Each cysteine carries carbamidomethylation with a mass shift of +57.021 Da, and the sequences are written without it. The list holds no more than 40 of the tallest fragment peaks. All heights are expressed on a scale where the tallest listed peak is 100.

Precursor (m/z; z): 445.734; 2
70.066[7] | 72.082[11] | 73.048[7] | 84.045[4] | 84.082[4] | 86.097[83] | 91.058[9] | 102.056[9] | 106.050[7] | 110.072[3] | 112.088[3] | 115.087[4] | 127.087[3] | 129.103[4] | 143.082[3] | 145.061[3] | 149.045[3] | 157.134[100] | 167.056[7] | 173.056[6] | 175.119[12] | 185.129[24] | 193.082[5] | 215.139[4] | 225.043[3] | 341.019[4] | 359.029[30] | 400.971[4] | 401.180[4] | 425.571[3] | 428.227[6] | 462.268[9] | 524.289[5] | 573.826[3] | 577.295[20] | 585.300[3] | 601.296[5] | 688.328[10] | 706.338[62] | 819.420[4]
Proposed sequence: ALEDRLSS, 0.99
Modified residues: none | Molecular formula: C36H63N11O15 | Calculated mass: 889.4505 Da | Explained intensity: 69% | Cleavages seen: 7 of 7 | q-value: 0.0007 | Protein: CBS domain-containing protein (NITINOP_1780, A0A0S4KQN3) | Location: 250-257
Peak labels: 84.045: E-18 immonium, 86.097: L/I immonium, 102.056: E immonium, 106.050: y1, 112.088: R-17 immonium, 157.134: a2, 185.129: b2, 193.082: y2, 401.180: internal EDR, 462.268: y4, 577.295: y5, 585.300: b5, 688.328: y6-18, 706.338: y6, 819.420: y7

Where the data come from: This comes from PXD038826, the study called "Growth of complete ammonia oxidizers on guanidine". Taxon: Candidatus Nitrospira inopinata. Proteins were proteolysed with trypsin. Acquisition details: instrument Q Exactive HF, fragmentation HCD.